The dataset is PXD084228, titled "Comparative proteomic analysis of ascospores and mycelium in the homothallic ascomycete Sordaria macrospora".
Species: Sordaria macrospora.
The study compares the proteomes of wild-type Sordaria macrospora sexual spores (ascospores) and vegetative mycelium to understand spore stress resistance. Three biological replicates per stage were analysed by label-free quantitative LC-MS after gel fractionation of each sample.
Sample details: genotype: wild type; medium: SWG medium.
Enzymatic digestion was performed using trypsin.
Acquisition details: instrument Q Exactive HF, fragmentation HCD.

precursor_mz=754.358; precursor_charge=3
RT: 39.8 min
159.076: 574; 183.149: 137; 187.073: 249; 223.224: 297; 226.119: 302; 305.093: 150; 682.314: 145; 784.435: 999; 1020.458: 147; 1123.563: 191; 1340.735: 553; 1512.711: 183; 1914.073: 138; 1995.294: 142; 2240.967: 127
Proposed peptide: DAEGYTIPQYSHDPIAEAQR
Chance of being right: 60%
Other contenders: none
Observed mass: 2260.052 Da
Fragment assignments: 159.076 (a2), 187.073 (b2), 226.119 (internal-PQ), 784.435 (y7), 1123.563 (y10)